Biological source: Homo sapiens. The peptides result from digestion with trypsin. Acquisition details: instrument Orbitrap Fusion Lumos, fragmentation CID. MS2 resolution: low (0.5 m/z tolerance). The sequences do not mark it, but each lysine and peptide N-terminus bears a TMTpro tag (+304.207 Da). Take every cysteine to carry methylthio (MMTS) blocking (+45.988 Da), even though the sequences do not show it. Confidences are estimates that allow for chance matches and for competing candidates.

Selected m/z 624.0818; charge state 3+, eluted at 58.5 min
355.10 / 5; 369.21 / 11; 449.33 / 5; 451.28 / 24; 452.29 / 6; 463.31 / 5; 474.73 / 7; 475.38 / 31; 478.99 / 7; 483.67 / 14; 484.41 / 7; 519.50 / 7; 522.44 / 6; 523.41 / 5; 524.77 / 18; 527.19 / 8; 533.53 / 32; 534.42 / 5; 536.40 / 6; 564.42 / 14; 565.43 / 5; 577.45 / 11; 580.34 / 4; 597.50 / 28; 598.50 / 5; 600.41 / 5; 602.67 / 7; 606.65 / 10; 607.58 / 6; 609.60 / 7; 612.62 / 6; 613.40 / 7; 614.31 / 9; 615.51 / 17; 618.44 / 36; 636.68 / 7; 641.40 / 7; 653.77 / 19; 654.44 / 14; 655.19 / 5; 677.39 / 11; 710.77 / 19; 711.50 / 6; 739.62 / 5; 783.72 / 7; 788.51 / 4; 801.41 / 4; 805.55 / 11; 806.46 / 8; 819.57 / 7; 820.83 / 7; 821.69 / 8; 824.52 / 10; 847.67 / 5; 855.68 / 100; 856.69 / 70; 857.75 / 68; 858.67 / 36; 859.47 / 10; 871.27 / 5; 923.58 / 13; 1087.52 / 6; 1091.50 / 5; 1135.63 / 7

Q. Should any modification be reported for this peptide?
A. No, nothing to report.

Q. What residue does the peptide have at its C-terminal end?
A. Lysine, symbol K.

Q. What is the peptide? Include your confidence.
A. KQTVQLLK
How sure: 99%
Next best: none

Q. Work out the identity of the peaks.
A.
b1 2+: 369.21
y1: 451.28
y1 M+1: 452.29
b3 2+: 483.67
b4-H2O 2+ or b4-NH3 2+: 524.77
b4 2+: 533.53
y2: 564.42
y2 M+1: 565.43
b5 2+: 597.50
precursor-H2O 3+: 618.44
b6 2+: 653.77
y3: 677.39
b7 2+: 710.77
y4: 805.55

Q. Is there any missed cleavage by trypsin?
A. Missed sites: 1, after K1.

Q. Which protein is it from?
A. DEP domain-containing protein 1B (DEPDC1B, Q8WUY9), residues 70 to 77.

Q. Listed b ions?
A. b1, b3, b4, b5, b6 and b7.